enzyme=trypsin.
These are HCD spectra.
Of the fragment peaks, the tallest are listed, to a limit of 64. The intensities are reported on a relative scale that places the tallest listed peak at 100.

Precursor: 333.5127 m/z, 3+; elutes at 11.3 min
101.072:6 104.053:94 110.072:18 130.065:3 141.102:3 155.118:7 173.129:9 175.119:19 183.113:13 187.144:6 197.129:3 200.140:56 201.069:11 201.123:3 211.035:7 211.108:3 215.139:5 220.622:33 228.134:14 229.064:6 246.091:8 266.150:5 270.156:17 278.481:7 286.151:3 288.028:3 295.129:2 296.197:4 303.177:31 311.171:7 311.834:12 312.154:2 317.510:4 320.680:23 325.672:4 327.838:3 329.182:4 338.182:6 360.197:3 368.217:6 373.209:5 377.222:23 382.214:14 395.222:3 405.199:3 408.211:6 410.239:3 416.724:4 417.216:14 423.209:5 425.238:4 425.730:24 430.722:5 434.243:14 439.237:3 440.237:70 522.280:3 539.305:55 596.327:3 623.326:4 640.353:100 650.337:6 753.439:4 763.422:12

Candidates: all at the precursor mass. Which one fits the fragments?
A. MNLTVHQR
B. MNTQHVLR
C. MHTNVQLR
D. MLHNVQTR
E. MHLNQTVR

A, i.e. MNLTVHQR.

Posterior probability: 0.99
Peak assignments:
- 101.07: Q immonium
- 104.05: M immonium
- 110.07: H immonium
- 173.13: internal-TV-CO
- 175.12: y1
- 183.11: internal-TV-H2O
- 187.14: internal-LT-CO
- 197.13: internal-LT-H2O
- 200.14: internal-NL-CO
- 201.12: internal-TV
- 215.14: internal-LT
- 220.62: y3^2
- 228.13: internal-NL
- 229.06: b2-NH3
- 246.09: b2
- 270.16: y4^2
- 286.15: y2-NH3
- 303.18: y2
- 311.17: internal-NLT-H2O
- 320.68: y5^2
- 327.84: precursor-NH3^3
- 329.18: internal-NLT
- 338.18: internal-TVH
- 368.22: y6-H2O^2
- 377.22: y6^2
- 423.21: y3-NH3
- 425.24: y7-H2O^2
- 425.73: y7-NH3^2
- 434.24: y7^2
- 440.24: y3
- 522.28: y4-NH3
- 539.31: y4
- 623.33: y5-NH3
- 640.35: y5
- 753.44: y6